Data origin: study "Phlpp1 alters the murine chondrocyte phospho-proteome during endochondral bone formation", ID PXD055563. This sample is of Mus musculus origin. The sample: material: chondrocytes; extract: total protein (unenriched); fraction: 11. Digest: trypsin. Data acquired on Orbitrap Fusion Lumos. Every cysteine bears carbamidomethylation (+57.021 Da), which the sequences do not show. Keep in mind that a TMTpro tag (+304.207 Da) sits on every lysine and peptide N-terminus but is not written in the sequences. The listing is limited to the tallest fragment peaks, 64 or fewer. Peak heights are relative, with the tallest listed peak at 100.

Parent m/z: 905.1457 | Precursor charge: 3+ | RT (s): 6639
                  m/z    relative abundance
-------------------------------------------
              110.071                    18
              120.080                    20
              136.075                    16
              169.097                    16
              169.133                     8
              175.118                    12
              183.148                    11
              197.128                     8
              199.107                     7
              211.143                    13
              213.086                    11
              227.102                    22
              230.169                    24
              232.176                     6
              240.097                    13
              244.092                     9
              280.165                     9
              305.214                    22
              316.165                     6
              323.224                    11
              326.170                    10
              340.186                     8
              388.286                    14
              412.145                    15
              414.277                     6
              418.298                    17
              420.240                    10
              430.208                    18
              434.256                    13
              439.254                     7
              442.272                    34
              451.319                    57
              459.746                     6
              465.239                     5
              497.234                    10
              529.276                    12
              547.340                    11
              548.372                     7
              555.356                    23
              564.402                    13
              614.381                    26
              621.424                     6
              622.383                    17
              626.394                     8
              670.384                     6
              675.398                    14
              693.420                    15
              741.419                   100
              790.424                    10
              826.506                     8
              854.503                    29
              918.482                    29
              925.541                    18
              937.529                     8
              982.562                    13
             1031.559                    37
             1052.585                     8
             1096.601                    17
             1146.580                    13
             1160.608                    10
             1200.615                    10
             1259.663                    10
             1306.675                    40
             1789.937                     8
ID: ELQDQLEAEQYFSTLYK (confident)
PTMs: only the fixed ones | Calculated mass: 2712.4144 Da | Mass error: +0.3 ppm | Matched intensity: 26% | Bond coverage: 9 of 16 | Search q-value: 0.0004 | Order taken from the database: A8-L15
Peak annotations: 451.319: y1; 614.381: y2; 434.256: b1; 547.340: b2; 675.398: b3; 790.424: b4; 918.482: b5; 1031.559: b6; 1160.608: b7; 120.080: immonium F; 136.075: immonium Y; 305.214: tag ion